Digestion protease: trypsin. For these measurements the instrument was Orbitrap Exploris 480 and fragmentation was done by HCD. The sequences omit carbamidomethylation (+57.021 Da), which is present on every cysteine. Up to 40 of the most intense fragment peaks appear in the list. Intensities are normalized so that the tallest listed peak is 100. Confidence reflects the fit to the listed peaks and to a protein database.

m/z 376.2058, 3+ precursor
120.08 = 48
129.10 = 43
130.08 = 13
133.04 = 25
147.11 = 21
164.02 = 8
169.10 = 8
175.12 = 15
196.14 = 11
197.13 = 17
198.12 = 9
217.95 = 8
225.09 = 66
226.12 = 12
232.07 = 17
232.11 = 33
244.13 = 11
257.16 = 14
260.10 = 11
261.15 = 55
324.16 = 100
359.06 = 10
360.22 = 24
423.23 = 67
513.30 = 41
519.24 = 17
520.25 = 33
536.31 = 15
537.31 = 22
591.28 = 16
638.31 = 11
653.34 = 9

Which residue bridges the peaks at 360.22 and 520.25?
The gap amounts to 160.03; the matching residue is cysteine (C) with carbamidomethylation at residue mass 160.03.

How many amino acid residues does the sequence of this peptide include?
10 residues long.

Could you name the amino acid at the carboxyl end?
It is lysine (K).

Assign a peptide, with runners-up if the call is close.
- SHVVLACVNK [0.99]

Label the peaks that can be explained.
y1-H2O (129.10), y1-NH3 (130.08), C(cam) immonium (133.04), y1 (147.11), b2 (225.09), y2-NH3 (244.13), y2 (261.15), b3 (324.16), y3 (360.22), b4 (423.23), y4 (520.25), b5 (536.31), y5 (591.28)

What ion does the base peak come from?
The peak at m/z 324.16 is assigned to b3, which represents the first 3 residues (SHV), charge 1+.